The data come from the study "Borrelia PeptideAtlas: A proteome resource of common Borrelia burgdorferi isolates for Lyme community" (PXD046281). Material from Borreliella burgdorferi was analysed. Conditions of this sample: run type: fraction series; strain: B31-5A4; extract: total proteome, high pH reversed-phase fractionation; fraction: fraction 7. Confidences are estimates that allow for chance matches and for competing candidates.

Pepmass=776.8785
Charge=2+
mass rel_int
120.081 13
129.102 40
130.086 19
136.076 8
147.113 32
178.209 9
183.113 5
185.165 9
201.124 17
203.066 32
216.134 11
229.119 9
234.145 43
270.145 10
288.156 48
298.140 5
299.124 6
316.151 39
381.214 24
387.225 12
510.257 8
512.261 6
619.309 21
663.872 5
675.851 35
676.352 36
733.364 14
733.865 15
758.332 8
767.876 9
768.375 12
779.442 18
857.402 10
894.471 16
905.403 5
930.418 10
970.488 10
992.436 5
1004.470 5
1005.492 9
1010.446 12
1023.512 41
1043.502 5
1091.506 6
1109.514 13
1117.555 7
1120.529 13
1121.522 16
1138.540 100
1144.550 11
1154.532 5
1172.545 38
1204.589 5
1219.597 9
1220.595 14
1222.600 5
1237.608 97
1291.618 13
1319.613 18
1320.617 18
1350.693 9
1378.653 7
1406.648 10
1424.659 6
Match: SN[+0.9840]LVDEDRIEFSK
Conf.: confident
Elemental formula: C66H105N17O26; Monoisotopic mass: 1551.7417 Da; Mass error: +0.5 ppm; Cleavages seen: 12 of 12; Precursor neutral mass: 1551.742 Da; Order not fixed by the main ion series: none
Annotated peaks:
imm. F	120.081
y1-H2O	129.102
y1-NH3	130.086
y1	147.113
internal-N[+0.9840]L-CO	201.124
b2	203.066
y2-H2O	216.134
internal-N[+0.9840]L	229.119
y2	234.145
a3	288.156
b3-H2O	298.140
b3-NH3	299.124
b3	316.151
y3	381.214
y4	510.257
y8^2	512.261
y10^2	619.309
y11^2	675.851
y11^2 M+1	676.352
y12^2	733.364
y12^2 M+1	733.865
precursor-H2O^2	767.876
precursor-H2O^2 M+1	768.375
y6	779.442
y7	894.471
b8	930.418
y8	1023.512
b9	1043.502
y9-H2O	1120.529
y9-NH3	1121.522
y9	1138.540
a10	1144.550
b10-H2O	1154.532
b10	1172.545
y10-H2O	1219.597
y10-H2O M+1	1220.595
y10	1237.608
a11	1291.618
b11	1319.613
b11 M+1	1320.617
y11	1350.693
a12	1378.653
b12	1406.648